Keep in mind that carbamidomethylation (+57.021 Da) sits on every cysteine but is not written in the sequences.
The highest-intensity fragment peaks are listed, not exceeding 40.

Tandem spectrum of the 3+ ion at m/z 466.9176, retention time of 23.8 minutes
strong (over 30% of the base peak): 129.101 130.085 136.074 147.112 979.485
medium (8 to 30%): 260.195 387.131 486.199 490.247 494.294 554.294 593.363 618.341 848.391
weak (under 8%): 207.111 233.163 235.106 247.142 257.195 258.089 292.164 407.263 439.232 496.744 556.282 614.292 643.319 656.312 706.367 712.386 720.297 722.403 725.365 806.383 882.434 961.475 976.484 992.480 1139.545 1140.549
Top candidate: YKKPCEVSFIK (99%)
Modifications: only the fixed ones
Calculated mass: 1397.7377 Da
Source protein: Hypoxanthine phosphoribosyltransferase (Fjoh_0421, A5FMV8)
Location: 58-68
Neutral mass: 1397.731 Da
Stretches of unproven order: none
Peaks accounted for:
mz,ion
129.101,y1-18
130.085,y1-17
136.074,imm. Y
147.112,y1
207.111,SF-28 internal
235.106,SF internal
257.195,KK internal
258.089,PC internal
260.195,y2
292.164,b2
387.131,PCE internal
407.263,y3
486.199,PCEV internal
490.247,y8^2
494.294,y4
496.744,b8^2
554.294,y9^2
593.363,y5
618.341,y10^2
720.297,PCEVSF internal
722.403,y6
806.383,b6
882.434,y7
961.475,y8-18
979.485,y8
992.480,b8
1139.545,b9
1140.549,b9 isotope

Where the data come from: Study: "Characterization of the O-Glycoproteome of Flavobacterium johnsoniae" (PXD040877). The sample material stems from Flavobacterium johnsoniae UW101. The sample: strain: UW101; material: soluble fraction; extract: SDS-PAGE gel bands, trypsin digest. Protease: trypsin. These spectra were measured on Orbitrap Fusion Lumos.